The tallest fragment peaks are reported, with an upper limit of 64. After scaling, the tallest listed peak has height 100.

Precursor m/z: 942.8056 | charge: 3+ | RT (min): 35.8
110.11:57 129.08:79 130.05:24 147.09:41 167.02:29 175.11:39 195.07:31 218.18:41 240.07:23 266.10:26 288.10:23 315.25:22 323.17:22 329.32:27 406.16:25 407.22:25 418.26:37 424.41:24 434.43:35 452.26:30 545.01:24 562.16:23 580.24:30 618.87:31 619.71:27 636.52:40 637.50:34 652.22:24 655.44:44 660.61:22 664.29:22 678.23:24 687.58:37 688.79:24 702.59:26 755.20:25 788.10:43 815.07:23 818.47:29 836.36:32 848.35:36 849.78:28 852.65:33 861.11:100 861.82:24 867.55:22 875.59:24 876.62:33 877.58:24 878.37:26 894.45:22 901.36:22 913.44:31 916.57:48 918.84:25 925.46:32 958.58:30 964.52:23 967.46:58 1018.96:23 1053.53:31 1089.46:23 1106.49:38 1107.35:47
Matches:
1) EQGHKGQEPDPSLLEQHKQLEAEAK, probability 99%
Molecular formula: C120H192N36O43 | Calculated mass: 2825.3944 Da | Mass error: +0.2 ppm | Share of listed intensity explained: 36% | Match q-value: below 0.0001 | Protein's organism: Mus musculus | Order not fixed by the main ion series: E1-G3, G6-E8, P11-L13, L14-Q16, K18-E21, A22-E23
Fragment assignments:
110.11,imm. H
129.08,y1-H2O
147.09,y1
218.18,y2
240.07,b2-H2O
315.25,b3
418.26,y4
452.26,b4
580.24,b5
702.59,b13^2
861.11,y15^2
894.45,b8
916.57,y8
918.84,y16^2
967.46,y17^2
1053.53,y9
1089.46,b10-NH3
1106.49,b10

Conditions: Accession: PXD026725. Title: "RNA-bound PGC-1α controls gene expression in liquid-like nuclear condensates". The sample under study is from Mus musculus. The protease here was trypsin. Expect fragment mass errors of up to 0.5 m/z.